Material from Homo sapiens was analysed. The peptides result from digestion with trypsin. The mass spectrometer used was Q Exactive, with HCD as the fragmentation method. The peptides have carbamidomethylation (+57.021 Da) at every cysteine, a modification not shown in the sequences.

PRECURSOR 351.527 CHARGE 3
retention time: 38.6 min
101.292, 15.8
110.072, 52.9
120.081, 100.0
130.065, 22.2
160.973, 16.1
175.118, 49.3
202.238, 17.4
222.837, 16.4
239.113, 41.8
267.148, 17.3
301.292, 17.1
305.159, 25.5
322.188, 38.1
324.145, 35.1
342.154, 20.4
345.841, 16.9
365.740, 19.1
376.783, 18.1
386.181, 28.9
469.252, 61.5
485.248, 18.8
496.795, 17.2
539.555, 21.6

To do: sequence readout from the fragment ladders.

For the precursor at m/z 351.527 in charge state 3+, the neutral mass is 1051.559 Da.

Series: y; read from: C-terminus; start: water plus a proton (19.018):
y1 175.118: +156.100 = R
y2 322.188: +147.070 = F
y3 469.252: +147.064 = F
Taking the last y ion from MH+ leaves 583.31 = a gap of unknown composition

b series, N-terminal end first, starting from the mass of a proton (1.007):
b2 239.113: +238.106 = a gap (could be H + T, in either order)
b3 386.181: +147.068 = F
b4 485.248: +99.067 = V

b 485.248 plus y 469.252 differs from the neutral mass plus two protons by 99.07 = V

Partial sequence: [gap 238.106]FVVFFR.

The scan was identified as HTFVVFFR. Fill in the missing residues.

Gap 238.106 -> HT (238.107)
Total: 1051.560 Da calculated, 1051.559 Da from the precursor.

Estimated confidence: confident
Marked peaks:
  120.081 immonium F
  469.252 y3
  110.072 immonium H
  175.118 y1
  239.113 b2
  322.188 y2
  386.181 b3
  305.159 y2-NH3
  485.248 b4